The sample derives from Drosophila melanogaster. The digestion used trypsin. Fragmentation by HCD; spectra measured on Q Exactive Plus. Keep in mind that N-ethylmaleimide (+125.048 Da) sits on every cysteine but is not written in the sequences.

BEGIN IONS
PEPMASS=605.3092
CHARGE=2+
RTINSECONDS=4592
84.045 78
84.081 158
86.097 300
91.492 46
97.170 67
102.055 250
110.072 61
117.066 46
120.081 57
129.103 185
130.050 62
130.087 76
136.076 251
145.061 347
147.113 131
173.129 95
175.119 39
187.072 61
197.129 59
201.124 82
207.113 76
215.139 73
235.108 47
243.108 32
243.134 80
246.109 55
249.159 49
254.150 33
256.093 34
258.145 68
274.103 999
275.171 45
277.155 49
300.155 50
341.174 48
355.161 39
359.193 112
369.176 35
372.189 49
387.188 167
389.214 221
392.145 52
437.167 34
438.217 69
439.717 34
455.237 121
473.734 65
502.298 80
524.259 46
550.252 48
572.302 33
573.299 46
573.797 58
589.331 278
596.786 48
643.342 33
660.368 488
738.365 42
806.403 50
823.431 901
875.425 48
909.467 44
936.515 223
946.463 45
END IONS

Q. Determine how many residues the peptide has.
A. Peptide length = 11 residues.

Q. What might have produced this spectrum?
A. SGEIYASINQK
Reliability: 99%
Other possibilities: nothing close

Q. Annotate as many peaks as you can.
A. 147.11 [y1]; 275.17 [y2]; 389.21 [y3]; 502.30 [y4]; 589.33 [y5]; 660.37 [y6]; 823.43 [y7]; 936.52 [y8]; 145.06 [b2]; 274.10 [b3]; 387.19 [b4]; 550.25 [b5]; 129.10 [y1-H2O]; 130.09 [y1-NH3]; 258.15 [y2-NH3]; 372.19 [y3-NH3]; 572.30 [y5-NH3]; 643.34 [y6-NH3]; 806.40 [y7-NH3]; 256.09 [b3-H2O]; 369.18 [b4-H2O]; 117.07 [a2]; 246.11 [a3]; 359.19 [a4]; 173.13 [int SI-CO]; 187.07 [int GE]; 201.12 [int SI]; 207.11 [int YA-CO]; 215.14 [int EI-CO]; 235.11 [int YA]; 243.11 [int NQ]; 243.13 [int EI]; 249.16 [int IY-CO]; 277.16 [int IY]; 300.16 [int GEI]; 84.05 [immonium E-H2O]; 84.08 [immonium K-NH3]; 86.10 [immonium L/I]; 102.06 [immonium E]; 136.08 [immonium Y]

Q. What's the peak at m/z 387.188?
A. mz=387.188; ion=b4; description=the first 4 residues (SGEI), charge 1+

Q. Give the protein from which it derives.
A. COP9 signalosome complex subunit 3 (CSN3, Q8SYG2), residues 360 to 370 (shared; other genes: 1).

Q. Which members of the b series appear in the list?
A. b2, b3, b4 and b5.